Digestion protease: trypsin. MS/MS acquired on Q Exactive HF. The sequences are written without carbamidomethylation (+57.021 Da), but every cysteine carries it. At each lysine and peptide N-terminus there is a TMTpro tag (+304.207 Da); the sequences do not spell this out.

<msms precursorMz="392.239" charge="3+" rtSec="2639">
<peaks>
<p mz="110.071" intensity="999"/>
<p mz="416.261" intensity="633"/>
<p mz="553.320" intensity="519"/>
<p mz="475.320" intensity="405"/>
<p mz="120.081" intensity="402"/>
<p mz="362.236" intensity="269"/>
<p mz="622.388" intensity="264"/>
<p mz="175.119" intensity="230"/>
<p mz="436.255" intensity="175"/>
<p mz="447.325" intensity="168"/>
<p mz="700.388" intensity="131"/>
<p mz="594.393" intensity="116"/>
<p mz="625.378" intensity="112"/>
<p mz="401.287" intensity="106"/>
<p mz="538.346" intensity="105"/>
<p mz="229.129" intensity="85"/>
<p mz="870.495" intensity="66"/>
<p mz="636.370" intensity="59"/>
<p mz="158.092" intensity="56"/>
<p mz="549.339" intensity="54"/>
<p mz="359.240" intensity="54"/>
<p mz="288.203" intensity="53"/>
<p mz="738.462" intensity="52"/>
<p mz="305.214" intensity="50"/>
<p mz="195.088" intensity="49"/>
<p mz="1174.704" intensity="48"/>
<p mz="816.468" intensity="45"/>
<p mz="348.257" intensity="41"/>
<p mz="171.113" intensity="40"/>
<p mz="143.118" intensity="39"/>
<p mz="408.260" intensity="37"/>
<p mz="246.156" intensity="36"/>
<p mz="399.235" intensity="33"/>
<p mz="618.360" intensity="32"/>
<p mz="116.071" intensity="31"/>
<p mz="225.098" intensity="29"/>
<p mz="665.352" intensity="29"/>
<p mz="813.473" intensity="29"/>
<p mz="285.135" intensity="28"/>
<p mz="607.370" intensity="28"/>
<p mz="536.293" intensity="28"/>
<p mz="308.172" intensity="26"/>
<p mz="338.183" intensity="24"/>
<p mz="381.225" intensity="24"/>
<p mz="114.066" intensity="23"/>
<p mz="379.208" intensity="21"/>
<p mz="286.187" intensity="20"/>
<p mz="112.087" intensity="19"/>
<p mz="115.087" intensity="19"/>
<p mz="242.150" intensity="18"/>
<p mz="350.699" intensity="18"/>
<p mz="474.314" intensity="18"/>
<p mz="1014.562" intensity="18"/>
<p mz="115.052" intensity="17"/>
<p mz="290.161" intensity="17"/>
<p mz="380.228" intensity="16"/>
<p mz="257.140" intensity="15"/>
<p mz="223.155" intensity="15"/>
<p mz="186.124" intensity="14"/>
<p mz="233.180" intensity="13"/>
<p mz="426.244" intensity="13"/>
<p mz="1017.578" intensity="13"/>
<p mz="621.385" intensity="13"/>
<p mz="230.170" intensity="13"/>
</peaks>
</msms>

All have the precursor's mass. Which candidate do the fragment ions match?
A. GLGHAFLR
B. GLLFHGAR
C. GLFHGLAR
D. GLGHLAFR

C
For the b and y ions, the match counts are 7 for A, 7 for B, 13 for C and 6 for D.

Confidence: very high, 99%
Peak identities: 110.071: imm(H) | 112.087: imm(R-17) | 120.081: imm(F) | 143.118: internal GL-28 | 158.092: y1-17 | 171.113: internal GL | 175.119: y1 | 195.088: internal HG | 229.129: y2-17 | 242.150: internal GLA | 246.156: y2 | 257.140: internal FH-28 | 285.135: internal FH | 305.214: cleaved tag | 308.172: internal HGL | 350.699: y6(2+) | 359.240: y3 | 362.236: b1 | 379.208: internal HGLA | 380.228: b4(2+) | 399.235: y4-17 | 416.261: y4 | 447.325: a2 | 475.320: b2 | 536.293: y5-17 | 553.320: y5 | 594.393: a3 | 622.388: b3 | 700.388: y6 | 813.473: y7 | 816.468: b5 | 1174.704: prec
Probable second peptide in the scan: MISHIIR, charge 3, m/z 391.91; its peaks: 288.203: y2 | 401.287: y3 | 538.346: y4 | 549.339: b2 | 625.378: y5 | 636.370: b3 | 738.462: y6